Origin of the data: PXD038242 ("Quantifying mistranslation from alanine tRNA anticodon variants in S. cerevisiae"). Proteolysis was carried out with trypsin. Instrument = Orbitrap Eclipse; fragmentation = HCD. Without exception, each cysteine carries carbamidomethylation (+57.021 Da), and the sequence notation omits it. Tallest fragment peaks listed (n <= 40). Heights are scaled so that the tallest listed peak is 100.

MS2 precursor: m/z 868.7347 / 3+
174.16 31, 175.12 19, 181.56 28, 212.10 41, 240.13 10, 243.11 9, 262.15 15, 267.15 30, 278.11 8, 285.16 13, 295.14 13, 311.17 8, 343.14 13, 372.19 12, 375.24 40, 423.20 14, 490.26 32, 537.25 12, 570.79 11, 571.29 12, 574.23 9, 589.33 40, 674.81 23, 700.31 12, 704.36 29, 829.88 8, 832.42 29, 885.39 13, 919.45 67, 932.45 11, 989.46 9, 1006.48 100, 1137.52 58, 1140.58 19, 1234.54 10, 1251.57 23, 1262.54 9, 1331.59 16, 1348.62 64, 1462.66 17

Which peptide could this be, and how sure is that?
FFQNYNASK[+42.0106]NPNMSSQDVDLSR
Confidence: 99%
Other possibilities: none close

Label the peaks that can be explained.
175.12 [y1+], 212.10 [NP internal], 243.11 [QN internal], 262.15 [y2+], 267.15 [a2+], 278.11 [NY internal], 285.16 [K[+42.0106]N internal], 295.14 [b2+], 343.14 [PNM internal], 372.19 [SK[+42.0106]N internal], 375.24 [y3+], 423.20 [b3+], 490.26 [y4+], 537.25 [b4+], 589.33 [y5+], 674.81 [y12++], 700.31 [b5+], 704.36 [y6+], 832.42 [y7+], 885.39 [b7+], 919.45 [y8+], 989.46 [y9-NH3+], 1006.48 [y9+], 1137.52 [y10+], 1234.54 [y11-NH3+], 1251.57 [y11+], 1331.59 [y12-NH3+], 1348.62 [y12+], 1462.66 [y13+]

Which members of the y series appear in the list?
y1, y2, y3, y4, y5, y6, y7, y8, y9, y10, y11, y12 and y13.

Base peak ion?
Identity of m/z 1006.48: y9+ - the last 9 residues (SSQDVDLSR), charge 1+.